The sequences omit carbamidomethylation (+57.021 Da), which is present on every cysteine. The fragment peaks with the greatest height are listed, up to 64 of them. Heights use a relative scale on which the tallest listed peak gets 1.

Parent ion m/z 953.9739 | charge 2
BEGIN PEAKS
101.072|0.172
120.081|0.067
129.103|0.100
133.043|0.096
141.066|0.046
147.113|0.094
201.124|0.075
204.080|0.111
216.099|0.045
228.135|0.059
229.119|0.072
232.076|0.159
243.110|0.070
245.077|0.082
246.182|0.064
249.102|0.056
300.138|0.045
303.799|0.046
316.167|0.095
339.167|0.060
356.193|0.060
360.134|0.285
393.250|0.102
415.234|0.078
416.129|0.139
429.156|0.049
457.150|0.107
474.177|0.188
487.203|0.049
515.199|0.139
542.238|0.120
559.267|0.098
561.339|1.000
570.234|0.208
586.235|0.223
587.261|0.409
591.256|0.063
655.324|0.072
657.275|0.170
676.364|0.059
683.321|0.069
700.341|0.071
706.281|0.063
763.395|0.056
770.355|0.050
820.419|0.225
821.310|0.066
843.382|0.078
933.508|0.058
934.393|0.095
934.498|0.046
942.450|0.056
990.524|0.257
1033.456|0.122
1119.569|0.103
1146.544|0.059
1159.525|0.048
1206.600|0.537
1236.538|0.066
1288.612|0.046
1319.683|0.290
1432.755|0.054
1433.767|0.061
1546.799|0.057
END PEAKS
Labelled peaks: 147.113 y1; 246.182 y2; 393.250 y3; 561.339 y5; 676.364 y6; 763.395 y7; 820.419 y8; 933.508 y9; 990.524 y10; 1119.569 y11; 1206.600 y12; 1319.683 y13; 1432.755 y14; 232.076 b2; 360.134 b3; 129.103 y1-H2O; 457.150 b4-H2O; 570.234 b5-H2O; 683.321 b6-H2O; 770.355 b7-H2O; 133.043 a1; 204.080 a2; 201.124 IS internal; 228.135 GLG internal; 229.119 DL internal; 316.167 PAF internal; 415.234 PAFV internal; 101.072 imm(Q); 120.081 imm(F); 1433.767 y14 iso1
Call: CAQDLISEGLGSDPAFVK
Confidence in the match: 0.90
Runners-up: none in contention
Modified residues: only the fixed ones
Chemical formula: C82H131N21O29S
Calculated monoisotopic mass: 1905.9142 Da
Protein match: Nesprin-1-like (LOC116308019, A0A6P8J3K3)
Residues: 10819-10836
Residues whose order the peaks leave open: C1-A2, P14-A15

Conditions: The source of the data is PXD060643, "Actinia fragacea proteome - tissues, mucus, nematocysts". Sample organism: Actinia fragacea. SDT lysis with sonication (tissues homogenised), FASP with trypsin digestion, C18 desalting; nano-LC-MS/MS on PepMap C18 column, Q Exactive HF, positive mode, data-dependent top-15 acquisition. Sample conditions: extract: SDT buffer protein extract, trypsin digest. Protein digestion was performed with trypsin. Instrument used: Q Exactive HF. Fragmentation used: HCD.